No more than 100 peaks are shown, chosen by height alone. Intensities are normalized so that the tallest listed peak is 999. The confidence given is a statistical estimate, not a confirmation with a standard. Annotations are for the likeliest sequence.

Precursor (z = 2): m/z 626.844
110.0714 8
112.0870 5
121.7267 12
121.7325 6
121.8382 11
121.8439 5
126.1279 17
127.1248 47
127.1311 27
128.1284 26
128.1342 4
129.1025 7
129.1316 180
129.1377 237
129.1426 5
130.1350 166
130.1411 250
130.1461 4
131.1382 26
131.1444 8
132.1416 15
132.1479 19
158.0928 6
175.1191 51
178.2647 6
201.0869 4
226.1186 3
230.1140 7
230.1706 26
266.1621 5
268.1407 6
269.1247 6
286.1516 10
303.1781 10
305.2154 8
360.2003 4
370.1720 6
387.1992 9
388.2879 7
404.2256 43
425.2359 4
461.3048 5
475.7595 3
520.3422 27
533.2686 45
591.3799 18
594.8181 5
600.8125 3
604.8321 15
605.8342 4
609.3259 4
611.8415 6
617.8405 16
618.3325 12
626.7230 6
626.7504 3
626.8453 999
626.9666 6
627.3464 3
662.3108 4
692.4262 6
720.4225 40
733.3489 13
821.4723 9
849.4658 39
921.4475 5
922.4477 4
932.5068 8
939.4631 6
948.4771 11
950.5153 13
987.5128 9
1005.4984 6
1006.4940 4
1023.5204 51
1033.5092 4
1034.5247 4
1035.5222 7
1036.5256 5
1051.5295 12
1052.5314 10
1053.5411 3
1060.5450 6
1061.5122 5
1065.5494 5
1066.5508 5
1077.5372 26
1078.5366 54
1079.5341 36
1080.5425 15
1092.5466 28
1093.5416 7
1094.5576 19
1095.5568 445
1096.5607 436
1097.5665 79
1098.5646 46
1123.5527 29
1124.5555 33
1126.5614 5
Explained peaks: 175.1191 y1, 303.1781 y2, 404.2256 y3, 533.2686 y4, 662.3108 y5, 733.3489 y6, 520.3422 b2, 591.3799 b3, 720.4225 b4, 849.4658 b5, 425.2359 b5^2, 950.5153 b6, 475.7595 b6^2, 158.0928 y1-NH3, 286.1516 y2-NH3, 387.1992 y3-NH3, 932.5068 b6-H2O, 692.4262 a4, 821.4723 a5, 617.8405 precursor-H2O^2, 618.3325 precursor-NH3^2, 626.8453 precursor^2, 112.0870 imm. R-NH3, 305.2154 intact tag, 126.1279 tag reporter, 127.1248 tag reporter, 127.1311 tag reporter, 128.1284 tag reporter, 128.1342 tag reporter, 129.1316 tag reporter, 129.1377 tag reporter, 129.1426 tag reporter, 130.1350 tag reporter, 130.1411 tag reporter, 130.1461 tag reporter, 131.1382 tag reporter, 131.1444 tag reporter, 132.1416 tag reporter, 132.1479 tag reporter, 627.3464 precursor^2 13C
Possible peptides:
1. SK[TMTpro]AEETQR (prob. 99%)
Modifications: a TMTpro tag on K2; Formula: C45[13C]7H90N14[15N]2O19; Calculated mass: 1251.6744 Da; Explained intensity: 60%; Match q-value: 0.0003; Protein's organism: Mus musculus; Precursor neutral mass: 1251.673 Da; Stretches of unproven order: S1-K2

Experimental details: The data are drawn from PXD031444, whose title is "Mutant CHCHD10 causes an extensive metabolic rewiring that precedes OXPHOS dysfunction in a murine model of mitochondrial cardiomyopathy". Derived from Mus musculus. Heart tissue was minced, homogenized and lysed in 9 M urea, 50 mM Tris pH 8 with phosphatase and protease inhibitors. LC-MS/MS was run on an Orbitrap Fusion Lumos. Recorded for this sample: material: heart. Digestion enzyme: trypsin. Fragmentation: HCD; instrument: Orbitrap Fusion Lumos.